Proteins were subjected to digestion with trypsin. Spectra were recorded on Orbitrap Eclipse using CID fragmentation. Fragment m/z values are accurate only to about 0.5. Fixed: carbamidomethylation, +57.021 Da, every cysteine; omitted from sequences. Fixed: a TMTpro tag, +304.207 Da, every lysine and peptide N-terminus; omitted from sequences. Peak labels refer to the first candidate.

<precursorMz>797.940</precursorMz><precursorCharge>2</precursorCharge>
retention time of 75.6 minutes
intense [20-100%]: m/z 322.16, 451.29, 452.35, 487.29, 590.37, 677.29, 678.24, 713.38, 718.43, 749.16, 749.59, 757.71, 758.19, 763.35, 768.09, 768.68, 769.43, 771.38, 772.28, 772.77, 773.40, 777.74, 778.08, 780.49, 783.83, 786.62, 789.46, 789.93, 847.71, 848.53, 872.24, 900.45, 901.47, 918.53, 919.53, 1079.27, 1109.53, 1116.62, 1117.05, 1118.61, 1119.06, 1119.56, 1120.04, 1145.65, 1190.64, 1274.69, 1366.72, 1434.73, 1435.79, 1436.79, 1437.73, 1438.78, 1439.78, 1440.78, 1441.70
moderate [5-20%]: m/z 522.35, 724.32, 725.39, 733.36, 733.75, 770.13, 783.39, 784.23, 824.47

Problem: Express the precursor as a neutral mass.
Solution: Using (m/z − 1.00728) × 2, the mass is 1593.865 Da.

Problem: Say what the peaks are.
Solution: 918.53 [b6] | 451.29 [y3] | 677.29 [y5] | 1118.61 [y9] | 919.53 [b6 iso1] | 718.43 [b4] | 322.16 [y2] | 590.37 [b3] | 900.45 [b6-18]

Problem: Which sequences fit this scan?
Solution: TALQSIPEEFR
P(correct): 99%

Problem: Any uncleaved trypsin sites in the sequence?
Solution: Zero missed sites.

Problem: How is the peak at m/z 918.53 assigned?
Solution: m/z 918.53 is due to b6, that is, the first 6 residues (TALQSI), charge 1+.